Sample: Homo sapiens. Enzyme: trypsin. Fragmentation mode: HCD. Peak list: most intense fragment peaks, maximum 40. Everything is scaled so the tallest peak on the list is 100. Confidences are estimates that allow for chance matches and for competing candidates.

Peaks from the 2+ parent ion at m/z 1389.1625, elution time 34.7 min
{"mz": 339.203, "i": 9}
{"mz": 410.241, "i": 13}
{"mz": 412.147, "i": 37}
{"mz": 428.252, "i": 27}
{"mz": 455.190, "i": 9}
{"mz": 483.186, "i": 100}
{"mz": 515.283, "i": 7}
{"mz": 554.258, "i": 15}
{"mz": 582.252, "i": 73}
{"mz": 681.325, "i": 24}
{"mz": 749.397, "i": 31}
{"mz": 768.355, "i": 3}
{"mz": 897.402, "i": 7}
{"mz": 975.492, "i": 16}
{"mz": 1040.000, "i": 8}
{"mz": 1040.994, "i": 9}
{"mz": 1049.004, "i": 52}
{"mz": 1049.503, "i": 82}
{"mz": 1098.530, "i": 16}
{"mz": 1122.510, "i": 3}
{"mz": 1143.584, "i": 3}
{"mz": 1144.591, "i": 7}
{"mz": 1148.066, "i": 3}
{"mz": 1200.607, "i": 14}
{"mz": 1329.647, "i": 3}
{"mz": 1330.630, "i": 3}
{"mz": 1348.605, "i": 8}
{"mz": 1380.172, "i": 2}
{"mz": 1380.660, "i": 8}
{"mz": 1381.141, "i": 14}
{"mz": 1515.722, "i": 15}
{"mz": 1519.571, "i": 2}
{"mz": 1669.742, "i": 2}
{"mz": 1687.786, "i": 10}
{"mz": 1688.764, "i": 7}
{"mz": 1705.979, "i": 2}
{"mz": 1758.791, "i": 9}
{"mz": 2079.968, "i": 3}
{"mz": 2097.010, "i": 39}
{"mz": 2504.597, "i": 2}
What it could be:
- [Gln->pyro-Glu]-QENGAVVPLQAGDGEEGPAPEPHSPPSK (prob. 0.99)
Modifications: cyclisation to pyroglutamate on the N-terminus | Chemical formula: C119H181N33O44 | Matched intensity: 90% | Bonds covered: 14 of 27 | Protein: Proline-rich transmembrane protein 2 (PRRT2, Q7Z6L0) | Species: Homo sapiens
Peak assignments:
b5	483.186
y21^2 13C	1049.503
b6	582.252
y21^2	1049.004
y21	2097.010
b4	412.147
y7	749.397
y4	428.252
b7	681.325
y22^2	1098.530
y9	975.492
a6	554.258
y15	1515.722
y12	1200.607
y4-H2O	410.241
y17	1687.786
y18	1758.791
internal-PLQ	339.203
a5	455.190
prec-NH3^2	1380.660
y21-H2O^2	1040.000
y5	515.283
y21-NH3	2079.968
y11	1143.584
y13	1329.647
y23^2	1148.066
prec-H2O^2	1380.172
y17-H2O	1669.742